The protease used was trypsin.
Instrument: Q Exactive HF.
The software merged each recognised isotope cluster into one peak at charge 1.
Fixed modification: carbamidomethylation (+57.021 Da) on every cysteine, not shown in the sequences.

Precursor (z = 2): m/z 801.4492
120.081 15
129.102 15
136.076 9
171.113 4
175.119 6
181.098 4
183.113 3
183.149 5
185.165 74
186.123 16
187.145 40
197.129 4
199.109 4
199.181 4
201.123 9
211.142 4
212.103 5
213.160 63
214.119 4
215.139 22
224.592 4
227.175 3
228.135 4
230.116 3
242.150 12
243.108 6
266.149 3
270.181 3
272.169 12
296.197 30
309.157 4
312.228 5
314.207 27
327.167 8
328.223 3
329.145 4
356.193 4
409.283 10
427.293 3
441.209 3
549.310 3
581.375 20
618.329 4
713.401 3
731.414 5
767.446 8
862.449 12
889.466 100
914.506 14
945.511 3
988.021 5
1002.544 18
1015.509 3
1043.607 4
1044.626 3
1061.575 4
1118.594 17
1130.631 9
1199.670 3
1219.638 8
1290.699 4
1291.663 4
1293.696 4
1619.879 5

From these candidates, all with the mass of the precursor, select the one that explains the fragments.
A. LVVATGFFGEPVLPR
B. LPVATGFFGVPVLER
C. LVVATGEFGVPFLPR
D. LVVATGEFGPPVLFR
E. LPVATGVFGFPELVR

A, peptide LVVATGFFGEPVLPR.

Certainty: 0.90
Peak assignments:
185.165: a2
213.160: b2
581.375: y5
1118.594: b11
120.081: immonium F
914.506: y8
272.169: y2
1219.638: y11
767.446: y7
175.119: y1
312.228: b3
1061.575: y9
1290.699: y12
270.181: internal VVA